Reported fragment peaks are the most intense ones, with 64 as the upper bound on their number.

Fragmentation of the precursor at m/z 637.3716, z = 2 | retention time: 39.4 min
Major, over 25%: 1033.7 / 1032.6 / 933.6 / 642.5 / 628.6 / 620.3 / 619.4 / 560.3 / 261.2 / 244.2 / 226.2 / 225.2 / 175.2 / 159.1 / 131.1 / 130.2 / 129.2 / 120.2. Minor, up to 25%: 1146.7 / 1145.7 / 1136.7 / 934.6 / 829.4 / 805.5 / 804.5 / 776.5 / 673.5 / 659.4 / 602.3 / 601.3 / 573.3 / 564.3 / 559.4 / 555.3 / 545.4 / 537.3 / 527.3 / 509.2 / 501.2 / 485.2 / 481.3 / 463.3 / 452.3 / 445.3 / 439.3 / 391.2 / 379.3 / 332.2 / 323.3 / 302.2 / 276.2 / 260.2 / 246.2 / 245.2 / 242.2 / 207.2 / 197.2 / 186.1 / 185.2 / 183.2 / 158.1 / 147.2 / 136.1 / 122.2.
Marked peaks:
mz,ion
1032.6,y9
225.2,b2-NH3
175.2,y1
933.6,y8
1033.7,y9 13C
628.6,p-H2O++
244.2,y2-H2O
804.5,y7
1145.7,y10
545.4,y5
323.3,b3-H2O
1146.7,y10 13C
158.1,y1-NH3
242.2,b2
673.5,y6
601.3,b5
934.6,y8 13C
452.3,b4-H2O
Sequences that fit:
  KLVEMQAVISR, very high
Modified residues: none; Monoisotopic mass: 1272.7224 Da; Error: +4.9 ppm; Matched intensity: 32%; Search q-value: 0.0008; From protein: Microtubule-associated protein (Tb11.01.7880, Q381G6); Location: 4-14; Observed mass: 1272.729 Da

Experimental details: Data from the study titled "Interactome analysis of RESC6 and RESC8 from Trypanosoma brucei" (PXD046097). Taxon: Trypanosoma brucei. Sample details: strain: procyclic form 29-13; material: mitochondrial extract; extract: streptavidin pulldown of biotinylated proteins; genotype: RESC8-TurboID, RESC14 RNAi. The digesting enzyme was trypsin. The peptide ions were fragmented by HCD; the mass spectrometer was Orbitrap Fusion Lumos. Fragment tolerance: 0.5 m/z.